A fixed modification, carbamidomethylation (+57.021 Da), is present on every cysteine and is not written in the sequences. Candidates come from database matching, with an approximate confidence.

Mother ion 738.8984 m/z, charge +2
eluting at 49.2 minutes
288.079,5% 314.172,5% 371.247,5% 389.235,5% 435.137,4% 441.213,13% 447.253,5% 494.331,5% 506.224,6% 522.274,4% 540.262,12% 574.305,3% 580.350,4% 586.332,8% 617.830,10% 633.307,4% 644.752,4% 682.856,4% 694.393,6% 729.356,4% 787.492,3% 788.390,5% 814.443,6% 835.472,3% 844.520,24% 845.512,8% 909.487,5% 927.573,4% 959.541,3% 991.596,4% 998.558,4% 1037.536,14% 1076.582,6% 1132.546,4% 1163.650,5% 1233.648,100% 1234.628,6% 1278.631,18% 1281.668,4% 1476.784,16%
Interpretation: VVDDGFGALTILEK 90%
PTMs: none; Chemical formula: C67H109N15O22; Explained intensity: 13%; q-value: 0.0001; Protein: histidine kinase (SAMN05444388_10244, A0A1M5ICX4); Organism: Flavobacterium johnsoniae; Order taken from the database: V1-D3, D4-G5, A8-I11, L12-K14
Ion assignments: 314.172 -> b(3) | 389.235 -> y(3) | 787.492 -> y(7) | 844.520 -> y(8) | 991.596 -> y(9) | 1163.650 -> y(11)

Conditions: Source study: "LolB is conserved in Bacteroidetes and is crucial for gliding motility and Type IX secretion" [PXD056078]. Organism of origin: Flavobacterium johnsoniae. Digestion: trypsin. The measurements were made on timsTOF Pro.